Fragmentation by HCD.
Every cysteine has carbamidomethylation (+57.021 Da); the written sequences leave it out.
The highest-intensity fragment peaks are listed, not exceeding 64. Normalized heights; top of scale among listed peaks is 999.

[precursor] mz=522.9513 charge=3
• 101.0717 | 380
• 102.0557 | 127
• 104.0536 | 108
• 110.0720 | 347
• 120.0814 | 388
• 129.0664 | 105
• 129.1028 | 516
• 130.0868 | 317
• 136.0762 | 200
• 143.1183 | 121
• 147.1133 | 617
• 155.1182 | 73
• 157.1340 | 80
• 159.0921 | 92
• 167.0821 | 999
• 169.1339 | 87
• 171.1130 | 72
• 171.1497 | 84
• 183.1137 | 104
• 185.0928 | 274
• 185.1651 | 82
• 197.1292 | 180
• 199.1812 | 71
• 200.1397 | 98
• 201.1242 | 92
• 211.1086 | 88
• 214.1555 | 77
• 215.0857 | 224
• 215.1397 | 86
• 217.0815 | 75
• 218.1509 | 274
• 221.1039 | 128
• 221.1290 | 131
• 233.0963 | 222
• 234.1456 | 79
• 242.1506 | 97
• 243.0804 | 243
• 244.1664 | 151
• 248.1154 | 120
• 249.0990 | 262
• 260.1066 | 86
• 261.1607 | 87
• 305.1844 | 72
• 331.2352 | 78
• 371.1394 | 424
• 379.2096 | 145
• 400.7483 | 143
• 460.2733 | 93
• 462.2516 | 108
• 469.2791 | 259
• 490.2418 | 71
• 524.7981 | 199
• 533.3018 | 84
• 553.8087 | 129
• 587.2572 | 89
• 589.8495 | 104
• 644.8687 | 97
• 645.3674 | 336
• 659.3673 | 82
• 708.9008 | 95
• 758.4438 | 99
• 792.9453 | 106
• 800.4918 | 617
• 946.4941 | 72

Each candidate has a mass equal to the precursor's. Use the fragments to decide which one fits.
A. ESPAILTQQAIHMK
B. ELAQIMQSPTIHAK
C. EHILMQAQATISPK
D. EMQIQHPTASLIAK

D
Count of matched b and y ions: 2 for A, 2 for B, 2 for C and 7 for D.

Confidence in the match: firm
Fragment ions: 101.0717 is immonium Q, 102.0557 is a_1, 104.0536 is immonium M, 110.0720 is immonium H, 129.1028 is y_1-H2O, 130.0868 is y_1-NH3, 147.1133 is y_1, 200.1397 is y_2-H2O, 201.1242 is y_2-NH3, 214.1555 is internal QI-CO, 218.1509 is y_2, 233.0963 is a_2, 242.1506 is internal QI, 243.0804 is b_2-H2O, 260.1066 is internal MQ, 331.2352 is y_3, 371.1394 is b_3-H2O, 379.2096 is internal IQH, 400.7483 is y_8^2, 460.2733 is y_9-H2O^2, 469.2791 is y_9^2, 524.7981 is y_10-NH3^2, 589.8495 is y_11^2, 644.8687 is y_12-H2O^2, 645.3674 is y_12-NH3^2, 800.4918 is y_8